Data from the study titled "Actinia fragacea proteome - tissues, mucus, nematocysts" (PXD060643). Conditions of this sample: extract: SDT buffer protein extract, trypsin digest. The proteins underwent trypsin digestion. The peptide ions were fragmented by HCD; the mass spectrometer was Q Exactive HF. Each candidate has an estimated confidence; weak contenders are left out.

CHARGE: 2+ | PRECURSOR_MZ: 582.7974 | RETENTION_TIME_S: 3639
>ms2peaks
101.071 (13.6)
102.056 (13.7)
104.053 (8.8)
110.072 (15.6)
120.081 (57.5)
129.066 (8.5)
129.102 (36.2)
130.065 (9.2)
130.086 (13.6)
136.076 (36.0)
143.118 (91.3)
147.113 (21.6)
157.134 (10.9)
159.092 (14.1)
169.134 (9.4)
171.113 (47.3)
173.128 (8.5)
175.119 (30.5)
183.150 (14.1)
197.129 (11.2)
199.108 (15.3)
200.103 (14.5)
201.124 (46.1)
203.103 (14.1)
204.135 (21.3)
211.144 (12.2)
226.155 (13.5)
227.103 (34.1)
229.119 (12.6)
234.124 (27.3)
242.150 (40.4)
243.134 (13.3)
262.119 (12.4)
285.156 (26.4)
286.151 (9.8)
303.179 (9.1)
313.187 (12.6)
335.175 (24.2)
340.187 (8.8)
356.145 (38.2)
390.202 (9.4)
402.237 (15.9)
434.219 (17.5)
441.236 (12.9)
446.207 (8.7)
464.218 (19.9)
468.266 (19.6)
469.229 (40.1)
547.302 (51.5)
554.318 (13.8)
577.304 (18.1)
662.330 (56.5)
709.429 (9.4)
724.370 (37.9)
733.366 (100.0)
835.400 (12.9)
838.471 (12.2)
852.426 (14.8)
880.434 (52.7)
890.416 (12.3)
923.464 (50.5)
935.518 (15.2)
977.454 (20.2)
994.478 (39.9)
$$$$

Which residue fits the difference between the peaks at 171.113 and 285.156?
The step is 114.043; asparagine (N) has residue mass 114.043 and matches it.

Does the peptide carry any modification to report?
No reportable modification.

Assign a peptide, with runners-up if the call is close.
GLNFADLMQR, 99%

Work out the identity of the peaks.
101.071 is imm Q, 104.053 is imm M, 120.081 is imm F, 143.118 is a2, 171.113 is b2, 175.119 is y1, 201.124 is int. DL-CO, 229.119 is int. DL, 234.124 is int. NF-CO, 262.119 is int. NF, 285.156 is b3, 286.151 is y2-NH3, 303.179 is y2, 434.219 is y3, 547.302 is y4, 662.330 is y5, 733.366 is y6, 880.434 is y7, 977.454 is y8-NH3, 994.478 is y8

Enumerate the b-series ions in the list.
b2 and b3.

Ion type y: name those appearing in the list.
y1, y2, y3, y4, y5, y6, y7 and y8.